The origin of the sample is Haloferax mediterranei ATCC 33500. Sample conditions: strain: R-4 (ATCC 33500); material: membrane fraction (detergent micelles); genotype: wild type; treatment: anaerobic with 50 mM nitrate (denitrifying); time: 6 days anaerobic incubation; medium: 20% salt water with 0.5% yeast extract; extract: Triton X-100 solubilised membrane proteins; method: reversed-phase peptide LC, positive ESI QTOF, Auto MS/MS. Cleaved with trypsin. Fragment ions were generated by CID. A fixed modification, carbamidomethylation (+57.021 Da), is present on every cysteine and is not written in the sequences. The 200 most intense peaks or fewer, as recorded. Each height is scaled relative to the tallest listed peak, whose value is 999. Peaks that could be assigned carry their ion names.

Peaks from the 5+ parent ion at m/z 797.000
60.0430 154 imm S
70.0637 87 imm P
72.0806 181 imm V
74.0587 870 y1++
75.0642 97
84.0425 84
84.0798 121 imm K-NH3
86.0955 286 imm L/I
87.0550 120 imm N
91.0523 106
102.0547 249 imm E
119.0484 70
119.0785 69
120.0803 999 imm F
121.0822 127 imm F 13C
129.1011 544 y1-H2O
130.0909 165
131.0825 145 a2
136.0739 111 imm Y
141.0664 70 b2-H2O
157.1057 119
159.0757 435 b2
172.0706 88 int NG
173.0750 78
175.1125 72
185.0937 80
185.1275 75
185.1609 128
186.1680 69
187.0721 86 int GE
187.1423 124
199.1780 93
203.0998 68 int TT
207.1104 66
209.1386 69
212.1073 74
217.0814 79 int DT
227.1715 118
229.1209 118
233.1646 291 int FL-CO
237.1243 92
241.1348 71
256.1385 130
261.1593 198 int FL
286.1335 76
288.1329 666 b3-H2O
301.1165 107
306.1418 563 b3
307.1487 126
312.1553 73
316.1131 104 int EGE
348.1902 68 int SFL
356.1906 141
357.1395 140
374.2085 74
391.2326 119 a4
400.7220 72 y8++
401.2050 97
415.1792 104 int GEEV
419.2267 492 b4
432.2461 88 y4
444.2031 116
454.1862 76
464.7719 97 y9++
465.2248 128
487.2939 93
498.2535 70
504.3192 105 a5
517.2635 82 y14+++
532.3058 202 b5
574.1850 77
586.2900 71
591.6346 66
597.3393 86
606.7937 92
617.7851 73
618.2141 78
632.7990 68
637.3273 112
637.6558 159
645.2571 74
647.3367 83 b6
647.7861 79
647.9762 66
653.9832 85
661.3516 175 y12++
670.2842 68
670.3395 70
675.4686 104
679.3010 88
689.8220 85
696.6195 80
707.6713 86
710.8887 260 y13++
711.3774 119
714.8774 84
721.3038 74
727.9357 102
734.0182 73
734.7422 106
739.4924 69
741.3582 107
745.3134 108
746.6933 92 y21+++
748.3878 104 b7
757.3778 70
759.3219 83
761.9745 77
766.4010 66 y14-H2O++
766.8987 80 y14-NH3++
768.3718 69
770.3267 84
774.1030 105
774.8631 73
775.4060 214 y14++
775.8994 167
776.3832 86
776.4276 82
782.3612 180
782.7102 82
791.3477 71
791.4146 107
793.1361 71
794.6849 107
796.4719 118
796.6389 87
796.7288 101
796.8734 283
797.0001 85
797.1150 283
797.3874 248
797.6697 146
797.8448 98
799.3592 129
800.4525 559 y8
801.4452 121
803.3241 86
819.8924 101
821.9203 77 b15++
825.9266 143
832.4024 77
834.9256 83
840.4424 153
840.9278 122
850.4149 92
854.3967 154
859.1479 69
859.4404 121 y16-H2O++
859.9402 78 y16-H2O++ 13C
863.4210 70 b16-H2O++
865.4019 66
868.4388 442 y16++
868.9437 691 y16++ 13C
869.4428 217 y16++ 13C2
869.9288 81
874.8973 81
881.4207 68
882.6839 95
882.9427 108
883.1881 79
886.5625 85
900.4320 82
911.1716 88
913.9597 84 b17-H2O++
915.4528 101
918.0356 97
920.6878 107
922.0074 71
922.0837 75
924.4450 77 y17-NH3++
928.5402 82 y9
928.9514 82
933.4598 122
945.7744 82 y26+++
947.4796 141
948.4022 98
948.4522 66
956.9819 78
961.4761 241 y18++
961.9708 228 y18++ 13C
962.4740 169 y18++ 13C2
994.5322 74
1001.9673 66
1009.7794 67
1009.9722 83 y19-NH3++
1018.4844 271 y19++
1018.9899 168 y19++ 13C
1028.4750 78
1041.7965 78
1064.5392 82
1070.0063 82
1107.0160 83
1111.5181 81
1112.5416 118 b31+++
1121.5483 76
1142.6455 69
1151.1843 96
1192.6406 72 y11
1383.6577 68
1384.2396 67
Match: ASFLLDTLSVVHETETTTNGEGEEVETYKPGTLGVEK, probable, 90%
Molecular formula: C173H274N42O65 | Explained intensity: 50% | Bond coverage: 21 of 36 | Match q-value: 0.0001 | Species: Haloferax mediterranei